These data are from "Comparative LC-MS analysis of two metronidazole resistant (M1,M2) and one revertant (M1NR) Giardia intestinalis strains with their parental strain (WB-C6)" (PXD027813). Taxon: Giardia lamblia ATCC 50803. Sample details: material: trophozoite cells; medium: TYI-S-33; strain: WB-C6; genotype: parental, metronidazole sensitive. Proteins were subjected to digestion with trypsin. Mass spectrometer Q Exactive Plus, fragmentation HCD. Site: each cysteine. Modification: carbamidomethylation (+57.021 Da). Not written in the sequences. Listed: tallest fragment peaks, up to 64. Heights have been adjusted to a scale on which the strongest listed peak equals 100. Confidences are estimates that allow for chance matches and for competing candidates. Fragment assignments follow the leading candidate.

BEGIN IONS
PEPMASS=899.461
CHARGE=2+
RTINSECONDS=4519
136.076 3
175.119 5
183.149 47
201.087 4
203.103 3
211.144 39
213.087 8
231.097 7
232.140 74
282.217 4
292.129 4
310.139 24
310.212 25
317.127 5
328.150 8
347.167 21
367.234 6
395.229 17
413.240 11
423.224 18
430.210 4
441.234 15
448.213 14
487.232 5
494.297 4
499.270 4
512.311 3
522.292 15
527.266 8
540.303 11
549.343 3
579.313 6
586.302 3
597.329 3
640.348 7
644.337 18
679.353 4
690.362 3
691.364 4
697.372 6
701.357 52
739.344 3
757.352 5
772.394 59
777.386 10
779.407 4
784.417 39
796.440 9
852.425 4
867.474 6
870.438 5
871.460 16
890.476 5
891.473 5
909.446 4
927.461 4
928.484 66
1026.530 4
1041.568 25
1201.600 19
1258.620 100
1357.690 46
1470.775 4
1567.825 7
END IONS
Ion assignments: 175.119 y(1) +R | 232.140 y(2) +G | 347.167 y(3) +N[Deamidated] | 448.213 y(4) +T | 644.337 y(6) +PV | 701.357 y(7) +G | 772.394 y(8) +A | 871.460 y(9) +V | 928.484 y(10) +G | 1041.568 y(11) +L | 1201.600 y(12) +C | 1258.620 y(13) +G | 1357.690 y(14) +V | 679.353 y(14)^2 | 1470.775 y(15) +I | 1567.825 y(16) +P | 784.417 y(16)^2 | 231.097 b(2) +ET | 328.150 b(3) +P | 441.234 b(4) +I | 540.303 b(5) +V | 597.329 b(6) +G | 757.352 b(7) +C | 870.438 b(8) +L | 927.461 b(9) +G | 1026.530 b(10) +V | 213.087 b(2)-H2O | 310.139 b(3)-H2O | 423.224 b(4)-H2O | 522.292 b(5)-H2O | 579.313 b(6)-H2O | 739.344 b(7)-H2O | 852.425 b(8)-H2O | 909.446 b(9)-H2O | 203.103 a(2) | 413.240 a(4) | 512.311 a(5) | 183.149 int PI-CO | 211.144 int PI | 310.212 int PIV | 317.127 int VGC | 367.234 int PIVG | 430.210 int IVGC | 527.266 int PIVGC | 640.348 int PIVGCL
Putative peptide: ETPIVGCLGVAGPVTN[Deamidated]GR
Est. probability: 99%
Modifications: deamidation on N16
Theoretical neutral mass: 1796.9091 Da
Cleavages seen: 15 of 17
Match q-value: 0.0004
Protein: Glucokinase (GL50803_008826, E2RU42)
Taxon: Giardia intestinalis
Neutral mass: 1796.907 Da
Order taken from the database: E1-T2, P13-V14